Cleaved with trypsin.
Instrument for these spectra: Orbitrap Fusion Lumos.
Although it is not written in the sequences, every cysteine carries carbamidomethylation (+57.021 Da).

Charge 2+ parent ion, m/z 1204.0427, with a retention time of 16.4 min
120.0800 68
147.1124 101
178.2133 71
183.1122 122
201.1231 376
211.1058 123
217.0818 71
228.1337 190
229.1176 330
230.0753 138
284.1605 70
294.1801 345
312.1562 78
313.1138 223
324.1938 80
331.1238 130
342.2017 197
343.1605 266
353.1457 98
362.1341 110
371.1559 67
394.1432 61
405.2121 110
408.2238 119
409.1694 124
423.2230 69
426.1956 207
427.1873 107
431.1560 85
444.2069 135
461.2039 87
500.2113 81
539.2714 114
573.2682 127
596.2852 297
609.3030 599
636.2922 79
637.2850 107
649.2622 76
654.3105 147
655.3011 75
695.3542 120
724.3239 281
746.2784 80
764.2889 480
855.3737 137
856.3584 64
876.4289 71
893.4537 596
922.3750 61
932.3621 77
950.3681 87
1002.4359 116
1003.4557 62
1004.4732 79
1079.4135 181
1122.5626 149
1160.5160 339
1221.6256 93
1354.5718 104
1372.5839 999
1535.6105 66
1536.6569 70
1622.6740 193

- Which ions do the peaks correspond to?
  1372.5839  y11
609.3030  y4
201.1231  a2
294.1801  y2
229.1176  b2
724.3239  y5
343.1605  LND internal
313.1138  NDT-H2O internal
342.2017  b3
1622.6740  y13
228.1337  LN internal
654.3105  b6-H2O
230.0753  ND internal
855.3737  y6
444.2069  LNDT internal
331.1238  NDT internal
211.1058  b2-H2O
1002.4359  y7
405.2121  y3-H2O
1354.5718  y11-H2O
147.1124  y1
431.1560  DWE internal
324.1938  b3-H2O
649.2622  PDGTFM internal
217.0818  DT internal
423.2230  y3
120.0800  Imm-F
371.1559  PDGT internal
394.1432  FMD internal

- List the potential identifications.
  EVLNDTISYPDGTFMDWEFK
Match confidence: confident

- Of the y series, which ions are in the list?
  y1, y2, y3, y4, y5, y6, y7, y11 and y13.